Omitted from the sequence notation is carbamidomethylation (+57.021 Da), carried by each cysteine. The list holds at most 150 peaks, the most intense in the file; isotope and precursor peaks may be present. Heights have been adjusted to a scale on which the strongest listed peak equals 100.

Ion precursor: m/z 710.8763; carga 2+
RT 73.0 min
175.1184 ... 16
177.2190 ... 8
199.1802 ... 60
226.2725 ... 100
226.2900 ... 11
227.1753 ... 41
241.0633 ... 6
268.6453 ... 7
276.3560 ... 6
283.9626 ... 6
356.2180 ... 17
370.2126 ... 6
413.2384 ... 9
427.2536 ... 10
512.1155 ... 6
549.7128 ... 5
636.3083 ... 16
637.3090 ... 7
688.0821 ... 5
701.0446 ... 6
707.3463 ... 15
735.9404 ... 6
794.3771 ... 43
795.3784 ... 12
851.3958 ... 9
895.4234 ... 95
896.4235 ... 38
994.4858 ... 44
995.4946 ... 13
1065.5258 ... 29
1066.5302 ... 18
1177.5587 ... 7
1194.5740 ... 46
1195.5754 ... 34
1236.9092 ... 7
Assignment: LIEAVTSAANFER
Confidence: 99%
Modifications: none
Formula: C62H101N17O21
Precursor mass error: +1.6 ppm
Explained intensity: 74%
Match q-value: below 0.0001
From protein: Suppressor of forked domain-containing protein (CHLRE_16g670300v5, A0A2K3CUA0)
Order not shown by the fragments: A9-E12
Fragment annotation:
  895.4234 y8
  199.1802 a2
  1194.5740 y11
  994.4858 y9
  794.3771 y7
  227.1753 b2
  896.4235 y8 isotope
  1195.5754 y11 isotope
  1065.5258 y10
  1066.5302 y10 isotope
  356.2180 b3
  636.3083 y5
  175.1184 y1
  707.3463 y6
  995.4946 y9 isotope
  795.3784 y7 isotope
  427.2536 b4
  413.2384 internal IEAV
  637.3090 y5 isotope

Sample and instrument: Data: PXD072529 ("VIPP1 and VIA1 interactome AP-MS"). The study covers Synechocystis sp. PCC 6803 and Chlamydomonas reinhardtii. Recorded for this sample: extract: co-immunoprecipitation eluate, in-gel trypsin digest. Proteolytic enzyme: trypsin. Ions fragmented via HCD.